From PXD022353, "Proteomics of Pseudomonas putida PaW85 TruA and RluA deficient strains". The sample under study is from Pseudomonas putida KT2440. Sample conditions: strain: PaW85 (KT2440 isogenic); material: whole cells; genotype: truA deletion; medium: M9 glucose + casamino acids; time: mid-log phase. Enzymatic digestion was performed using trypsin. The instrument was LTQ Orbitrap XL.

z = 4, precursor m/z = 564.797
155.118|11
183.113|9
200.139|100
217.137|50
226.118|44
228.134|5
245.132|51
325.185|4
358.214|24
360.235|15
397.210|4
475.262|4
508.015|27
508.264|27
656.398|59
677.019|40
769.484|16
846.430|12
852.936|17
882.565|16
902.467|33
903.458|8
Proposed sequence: NIPQVC[+57.0215]GSLKEALEELDKGR (prob. 90%)
Mods: carbamidomethylation on C6
Chemical formula: C95H162N28O33S
Species: Pseudomonas putida
Explained peaks:
155.118|11 ?
183.113|9 ?
200.139|100 a2
217.137|50 ?
226.118|44 ?
228.134|5 b2
245.132|51 ?
325.185|4 b3
358.214|24 ?
360.235|15 y3
397.210|4 ?
475.262|4 y4
508.015|27 y18^4
508.264|27 y18^4 iso1
656.398|59 ?
677.019|40 y18^3
769.484|16 ?
846.430|12 y7
852.936|17 y15^2
882.565|16 ?
902.467|33 y16^2
903.458|8 ?
Further peaks fit a co-eluting peptide: MLIIPAIDLK [z=2] - b2 245.132; b3 358.214; y6 656.398; y7 769.484; y8 882.565